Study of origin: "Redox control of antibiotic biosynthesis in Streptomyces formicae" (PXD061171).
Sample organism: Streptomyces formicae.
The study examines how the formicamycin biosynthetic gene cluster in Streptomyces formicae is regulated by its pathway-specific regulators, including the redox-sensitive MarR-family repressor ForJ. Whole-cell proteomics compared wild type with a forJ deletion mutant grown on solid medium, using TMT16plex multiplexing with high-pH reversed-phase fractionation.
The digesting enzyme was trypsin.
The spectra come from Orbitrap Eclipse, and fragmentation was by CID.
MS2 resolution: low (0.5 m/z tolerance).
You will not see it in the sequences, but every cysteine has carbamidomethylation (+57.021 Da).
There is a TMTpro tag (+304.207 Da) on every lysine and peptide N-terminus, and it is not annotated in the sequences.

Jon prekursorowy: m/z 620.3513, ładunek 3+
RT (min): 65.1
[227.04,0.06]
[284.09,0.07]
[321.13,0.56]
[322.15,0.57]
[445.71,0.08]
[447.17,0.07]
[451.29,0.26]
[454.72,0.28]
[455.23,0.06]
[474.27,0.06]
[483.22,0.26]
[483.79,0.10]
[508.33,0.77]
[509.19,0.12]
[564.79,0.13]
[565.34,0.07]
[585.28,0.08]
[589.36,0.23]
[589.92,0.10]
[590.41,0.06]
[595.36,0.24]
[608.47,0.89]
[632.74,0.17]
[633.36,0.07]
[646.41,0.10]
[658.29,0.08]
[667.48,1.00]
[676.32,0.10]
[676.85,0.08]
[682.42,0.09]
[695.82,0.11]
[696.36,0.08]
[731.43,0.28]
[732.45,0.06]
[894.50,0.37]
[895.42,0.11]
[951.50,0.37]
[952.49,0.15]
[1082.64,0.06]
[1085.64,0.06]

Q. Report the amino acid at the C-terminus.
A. Lysine [K].

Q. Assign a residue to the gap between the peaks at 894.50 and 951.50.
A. Gap 57.00: glycine (G), residue mass 57.02.

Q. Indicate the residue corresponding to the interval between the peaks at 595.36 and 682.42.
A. The match is serine (S): gap 87.06, residue mass 87.03.

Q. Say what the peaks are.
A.
y6-H2O++: 445.71
y1: 451.29
y6++: 454.72
y7-H2O++: 474.27
y7++: 483.22
y2: 508.33
y2 13C: 509.19
y8++: 564.79
b8++: 589.36
y3: 595.36
b9++: 632.74
b10-H2O++: 667.48
b10++: 676.32
y4: 682.42
b11-H2O++: 695.82
b4: 731.43
b4 13C: 732.45
b5: 894.50
b5 13C: 895.42
b6: 951.50
b6 13C: 952.49

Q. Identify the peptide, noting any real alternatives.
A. VVEVYGPESSGK
Confidence: 99%

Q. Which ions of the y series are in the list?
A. y1, y2, y3, y4, y6, y7 and y8.

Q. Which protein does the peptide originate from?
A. Protein RecA (recA, A0ABY3WGF8), residues 61 to 72.